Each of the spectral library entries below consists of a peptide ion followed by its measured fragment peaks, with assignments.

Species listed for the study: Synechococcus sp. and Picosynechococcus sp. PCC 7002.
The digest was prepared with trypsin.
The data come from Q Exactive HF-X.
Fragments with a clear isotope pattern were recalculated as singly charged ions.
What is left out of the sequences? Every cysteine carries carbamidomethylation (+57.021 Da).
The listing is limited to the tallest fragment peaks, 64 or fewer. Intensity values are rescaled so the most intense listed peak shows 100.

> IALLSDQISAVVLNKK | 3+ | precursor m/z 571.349
201.123 29 int. LS
203.065 12 int. SD
215.139 17
226.117 15
227.175 26 int. LL
243.145 15 int. NK
244.092 17 int. DQ
298.212 31 b3
331.124 43 int. SDQ
357.213 14 int. SAVV
389.247 17 y3
397.041 10
502.335 23 y4
557.289 10
601.401 33 y5
700.474 24 y6
771.509 26 y7
780.919 11
858.540 100 y8
971.617 29 y9
972.632 18
1082.643 11 y10-17
1099.688 14 y10
1208.366 11
1301.733 29 y12
Posterior probability: 0.99

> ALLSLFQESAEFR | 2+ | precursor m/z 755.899
200.139 4
201.123 31 int. LS
213.159 5
227.175 4 int. LL
229.119 5
231.921 4
233.165 6 int. LF-28
253.191 9
254.150 13
261.159 6 int. LF
272.161 5
296.196 9
298.211 7 b3
322.186 15 y2
328.189 5
331.232 5
367.233 36 b4-18
376.150 5
385.245 14 b4
401.213 5
480.315 6 b5-18
491.175 6
609.297 22 y5
688.340 5
722.700 4
738.341 21 y6
849.370 5 y7-17
866.393 42 y7
1013.466 100 y8
1126.548 37 y9
1213.580 71 y10
1326.667 13 y11
Posterior probability: 0.99

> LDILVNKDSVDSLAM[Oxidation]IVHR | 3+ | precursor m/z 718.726
201.123 21 a2
203.064 12
213.160 7
215.138 9
227.176 10
229.117 35 b2
234.146 15
261.132 8
289.132 24
306.158 22
312.178 22 y2
318.091 18
321.177 58
333.188 7
342.201 77 b3
404.229 12
411.244 30 y3
431.176 9
434.256 26
455.284 12 b4
524.329 30 y4
549.283 24
566.714 8
607.364 22 y5-64
633.662 19
636.314 8
659.300 9
665.302 10
671.360 29 y5
678.403 33 y6-64
742.401 59 y6
751.347 100
755.396 8
780.428 8
847.434 25
850.945 14
855.476 15 y7
864.423 14
865.436 10
866.433 17
878.512 12 y8-64
883.454 10
910.453 16
935.458 19
936.459 20
937.477 16
942.507 13 y8
949.998 16
958.463 12
959.445 29
975.462 20
976.466 23
977.457 23
985.519 12
993.547 11 y9-64
1031.533 13
1057.543 25 y9
1058.529 12
1089.542 25
1288.638 19
1294.658 10
Posterior probability: 0.99

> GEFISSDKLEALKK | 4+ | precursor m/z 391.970
226.119 14
231.113 9
233.164 100
242.185 9
243.616 6
244.128 12
261.159 14
275.207 18 y2
296.373 6
314.172 9 int. LEA
373.887 6
379.505 6
388.291 6 y3
400.785 6
459.329 11 y4
472.795 7 y8(2+)
513.267 13
516.311 9 y9(2+)
531.275 18
559.826 33 y10(2+)
562.322 12
588.371 19 y5
660.316 6
671.348 17
701.043 6
701.453 30 y6
826.423 6
829.546 7 y7
844.433 14
1137.851 6
1293.924 6
1604.808 7
Posterior probability: 0.99